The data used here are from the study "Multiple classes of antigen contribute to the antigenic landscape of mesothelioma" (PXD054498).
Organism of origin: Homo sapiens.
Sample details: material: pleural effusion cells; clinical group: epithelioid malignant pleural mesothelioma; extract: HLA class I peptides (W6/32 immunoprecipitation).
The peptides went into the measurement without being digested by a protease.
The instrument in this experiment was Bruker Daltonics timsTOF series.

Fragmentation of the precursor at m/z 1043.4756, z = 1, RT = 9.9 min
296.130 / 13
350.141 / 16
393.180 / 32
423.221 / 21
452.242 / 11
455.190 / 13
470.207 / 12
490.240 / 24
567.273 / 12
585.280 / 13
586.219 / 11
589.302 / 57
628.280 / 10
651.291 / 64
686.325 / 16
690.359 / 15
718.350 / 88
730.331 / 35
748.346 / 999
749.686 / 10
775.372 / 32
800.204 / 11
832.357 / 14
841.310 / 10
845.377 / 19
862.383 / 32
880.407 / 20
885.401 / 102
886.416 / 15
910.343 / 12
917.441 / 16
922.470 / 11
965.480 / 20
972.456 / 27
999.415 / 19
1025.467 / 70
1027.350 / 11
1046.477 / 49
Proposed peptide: ASHPPVEGSY
How sure: 99%
PTMs: none | Calculated monoisotopic mass: 1042.4720 Da | Bonds covered: 9 of 9 | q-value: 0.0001 | Protein's organism: Homo sapiens | Precursor neutral mass: 1042.468 Da
Ion assignments: 455.190 y4, 651.291 y6, 748.346 y7, 885.401 y8, 972.456 y9, 296.130 b3, 393.180 b4, 490.240 b5, 589.302 b6, 718.350 b7, 775.372 b8, 862.383 b9, 730.331 y7-H2O, 690.359 a7, 1025.467 prec-H2O, 423.221 PPVE internal, 567.273 PPVEGS internal, 886.416 y8+i